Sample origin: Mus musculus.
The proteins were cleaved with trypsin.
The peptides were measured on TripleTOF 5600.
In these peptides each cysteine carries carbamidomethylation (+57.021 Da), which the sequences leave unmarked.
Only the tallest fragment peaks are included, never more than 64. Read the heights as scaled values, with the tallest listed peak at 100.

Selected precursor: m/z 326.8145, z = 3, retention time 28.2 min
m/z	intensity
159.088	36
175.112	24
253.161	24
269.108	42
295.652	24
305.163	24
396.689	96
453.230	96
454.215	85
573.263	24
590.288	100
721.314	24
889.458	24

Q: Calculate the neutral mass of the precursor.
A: 977.422 Da, the result of (m/z minus 1.00728) times 3.

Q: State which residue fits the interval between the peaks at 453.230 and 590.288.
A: Gap 137.058: histidine (H), residue mass 137.059.

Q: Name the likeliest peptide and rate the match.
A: ADAMHMFR (prob. 99%)

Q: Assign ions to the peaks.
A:
453.230	y3
590.288	y4
295.652	y4++
396.689	y6++
305.163	y2-NH3
573.263	y4-NH3
269.108	int MH

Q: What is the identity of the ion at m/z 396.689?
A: Peak at m/z 396.689, assigned y6++: the last 6 residues (AMHMFR), charge 2+.

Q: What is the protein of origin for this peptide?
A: Sodium/mannose cotransporter SLC5A10 (Slc5a10, Q5SWY8), residues 247 to 254.

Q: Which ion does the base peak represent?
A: m/z 590.288 represents y4, namely the last 4 residues (HMFR), charge 1+.

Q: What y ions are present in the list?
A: y3, y4 and y6.